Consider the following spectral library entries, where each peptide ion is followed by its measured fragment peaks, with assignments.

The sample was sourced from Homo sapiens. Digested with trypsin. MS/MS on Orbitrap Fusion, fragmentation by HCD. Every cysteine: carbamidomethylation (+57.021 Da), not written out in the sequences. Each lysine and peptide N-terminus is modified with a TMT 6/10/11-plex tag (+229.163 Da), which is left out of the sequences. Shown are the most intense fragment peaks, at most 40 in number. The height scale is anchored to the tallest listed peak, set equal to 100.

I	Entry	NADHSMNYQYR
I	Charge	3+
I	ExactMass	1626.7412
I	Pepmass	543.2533
m/z & intensidad & asignación \\
136.075 & 21 & Y immonium \\
158.092 & 13 & y1-NH3 \\
175.118 & 36 & y1 \\
226.260 & 17 &  \\
230.170 & 89 & cleaved tag \\
248.179 & 24 &  \\
311.169 & 10 &  \\
317.202 & 18 &  \\
320.173 & 25 & y2-H2O \\
321.155 & 12 & y2-NH3 \\
334.171 & 26 & b4 2+ \\
338.181 & 28 & y2 \\
344.212 & 12 & b1 \\
352.198 & 10 &  \\
354.684 & 13 &  \\
363.690 & 11 &  \\
368.680 & 15 & b5-H2O 2+ \\
376.274 & 22 &  \\
377.684 & 16 & b5 2+ \\
459.236 & 27 &  \\
466.239 & 9 & y3 \\
473.326 & 14 &  \\
502.770 & 36 &  \\
508.257 & 14 &  \\
511.762 & 18 &  \\
530.275 & 100 & b3 \\
601.385 & 13 &  \\
623.288 & 16 &  \\
626.368 & 23 &  \\
629.804 & 16 &  \\
637.342 & 17 &  \\
685.332 & 16 &  \\
743.343 & 24 & y5 \\
769.471 & 13 &  \\
791.412 & 10 &  \\
874.376 & 17 & y6 \\
927.491 & 15 &  \\
928.532 & 17 &  \\
929.510 & 12 &  \\
961.423 & 23 & y7 \\
END
ID confidence: 99%